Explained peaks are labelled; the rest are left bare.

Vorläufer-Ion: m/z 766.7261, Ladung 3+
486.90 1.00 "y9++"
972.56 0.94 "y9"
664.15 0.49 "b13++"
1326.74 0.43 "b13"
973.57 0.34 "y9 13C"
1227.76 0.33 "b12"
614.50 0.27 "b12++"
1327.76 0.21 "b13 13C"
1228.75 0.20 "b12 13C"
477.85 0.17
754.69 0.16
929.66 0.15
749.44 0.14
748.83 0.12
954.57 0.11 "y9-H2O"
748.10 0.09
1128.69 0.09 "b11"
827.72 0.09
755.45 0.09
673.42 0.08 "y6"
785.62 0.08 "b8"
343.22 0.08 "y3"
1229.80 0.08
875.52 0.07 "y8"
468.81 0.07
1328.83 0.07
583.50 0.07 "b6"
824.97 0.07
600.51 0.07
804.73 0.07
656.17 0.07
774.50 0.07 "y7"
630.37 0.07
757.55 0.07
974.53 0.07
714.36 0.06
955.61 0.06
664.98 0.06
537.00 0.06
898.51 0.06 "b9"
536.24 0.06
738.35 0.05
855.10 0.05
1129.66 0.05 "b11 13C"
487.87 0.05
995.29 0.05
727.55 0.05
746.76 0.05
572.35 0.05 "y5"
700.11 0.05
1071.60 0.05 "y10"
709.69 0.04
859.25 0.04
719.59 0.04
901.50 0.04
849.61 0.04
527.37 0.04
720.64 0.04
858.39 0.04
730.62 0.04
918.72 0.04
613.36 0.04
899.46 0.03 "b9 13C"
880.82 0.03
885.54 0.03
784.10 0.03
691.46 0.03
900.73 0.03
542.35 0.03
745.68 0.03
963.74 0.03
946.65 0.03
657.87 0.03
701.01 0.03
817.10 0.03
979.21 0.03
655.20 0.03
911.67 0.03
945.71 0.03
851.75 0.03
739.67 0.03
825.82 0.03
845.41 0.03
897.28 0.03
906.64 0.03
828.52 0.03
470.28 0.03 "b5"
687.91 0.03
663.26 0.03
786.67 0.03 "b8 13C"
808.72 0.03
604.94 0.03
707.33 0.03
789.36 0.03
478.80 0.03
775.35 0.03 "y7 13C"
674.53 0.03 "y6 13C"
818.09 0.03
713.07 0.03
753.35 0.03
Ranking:
- LGADIIMALDDVVPTTTNDPAR (0.99)
Chemical formula: C98H164N26O35S; Explained intensity: 58%; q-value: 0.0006; Source protein: Queuine tRNA-ribosyltransferase catalytic subunit 1 (CHLRE_12g558400v5, A0A2K3D5N3); Protein's organism: Chlamydomonas reinhardtii; Neutral mass: 2297.156 Da

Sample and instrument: Species of origin: Chlamydomonas reinhardtii. Recorded for this sample: run type: fraction series; strain: UTEX 2337 (cell wall-less); material: whole cells; extract: nuclear extract (CelLytic PN kit); method: size exclusion fractionation (BioSep-SEC-s4000), Orbitrap Fusion; fraction: 27. enzyme=trypsin. The fragment scans are low resolution (about ±0.5 m/z).